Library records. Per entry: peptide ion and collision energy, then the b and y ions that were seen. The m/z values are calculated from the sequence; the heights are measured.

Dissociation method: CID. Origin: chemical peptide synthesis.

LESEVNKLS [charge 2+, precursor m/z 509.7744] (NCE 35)
219.134	7	y2
231.140	1	y4++
243.134	32	b2
330.166	4	b3
345.195	2	y6++
347.229	4	y3
388.711	4	y7++
400.711	11	b7++
453.232	11	y8++
457.253	100	b8++
459.209	16	b4
461.272	15	y4
558.277	12	b5
560.340	23	y5
672.320	8	b6
689.383	8	y6
776.415	84	y7
800.415	31	b7
905.457	5	y8
913.499	36	b8

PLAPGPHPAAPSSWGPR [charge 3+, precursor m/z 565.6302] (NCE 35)
211.144	8	b2
282.181	9	b3
335.687	3	b7++
393.698	3	y7++
419.732	3	b9++
455.251	3	b10++
513.262	14	y10++
533.308	2	b6
547.293	2	b12++
630.318	2	y12++
658.828	3	y13++
670.367	8	b7
707.355	100	y14++
742.873	42	y15++
786.389	10	y7
799.415	17	y16++
857.426	3	y8
909.494	1	b10
928.464	1	y9
1025.516	5	y10

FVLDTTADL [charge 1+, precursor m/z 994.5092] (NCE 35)
318.166	1	y3
419.214	4	y4
475.255	6	b4
520.261	7	y5
576.303	10	b5
635.288	18	y6
677.350	17	b6
748.372	73	y7
847.441	2	y8
863.415	100	b8

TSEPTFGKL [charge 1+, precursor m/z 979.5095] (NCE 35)
317.218	2	y3
464.287	12	y4
516.230	3	b5
565.334	3	y5
662.387	100	y6
663.298	17	b6
720.320	9	b7
791.430	7	y7
848.415	15	b8
878.462	2	y8

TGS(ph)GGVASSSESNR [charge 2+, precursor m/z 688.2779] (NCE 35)
289.162	3	y2
326.075	3	b3
376.194	14	y3
440.118	3	b5
468.723	1	y9++
505.237	11	y4
525.744	2	y11++
539.186	4	b6
592.269	38	y5
609.243	3	y12++
610.223	4	b7
637.754	2	y13++
679.301	74	y6
766.333	80	y7
784.287	1	b9
837.370	100	y8
936.438	12	y9
993.460	5	y10
1000.362	2	b11
1050.481	14	y11
1201.437	2	b13

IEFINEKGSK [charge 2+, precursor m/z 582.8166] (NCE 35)
243.134	8	b2
291.166	3	y3
331.677	15	y6++
388.219	9	y7++
390.202	6	b3
419.261	3	y4
437.737	2	b7++
461.753	19	y8++
466.248	3	b8++
503.286	12	b4
509.764	6	b9++
526.275	100	y9++
548.304	6	y5
617.329	2	b5
662.347	8	y6
746.372	1	b6
775.431	8	y7
874.467	2	b7
922.499	19	y8
931.488	1	b8
1018.520	61	b9
1051.542	2	y9

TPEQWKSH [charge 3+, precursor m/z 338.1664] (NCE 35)
199.108	2	b2
243.109	1	y2
328.150	1	b3
343.174	1	y5++
371.204	1	y3
407.696	9	y6++
429.211	1	b7++
456.209	100	b4
557.283	1	y4

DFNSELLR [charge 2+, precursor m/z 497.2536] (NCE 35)
175.119	16	y1
263.103	33	b2
288.203	18	y2
366.206	7	y6++
377.146	8	b3
401.287	20	y3
439.740	7	y7++
464.178	10	b4
530.330	15	y4
593.220	8	b5
617.362	37	y5
706.304	9	b6
731.405	100	y6
819.388	14	b7

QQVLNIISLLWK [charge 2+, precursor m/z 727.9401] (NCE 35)
333.192	20	y2
356.193	7	b3
446.276	27	y3
559.360	13	y4
583.320	7	b5
599.882	13	y10++
646.392	73	y5
663.911	20	y11++
696.404	13	b6
759.476	100	y6
872.560	47	y7
986.603	60	y8
1099.687	33	y9
1122.688	13	b10
1198.756	27	y10

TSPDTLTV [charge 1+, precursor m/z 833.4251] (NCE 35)
401.167	3	b4
433.266	2	y4
502.214	5	b5
548.293	2	y5
615.298	66	b6
645.345	100	y6
716.346	44	b7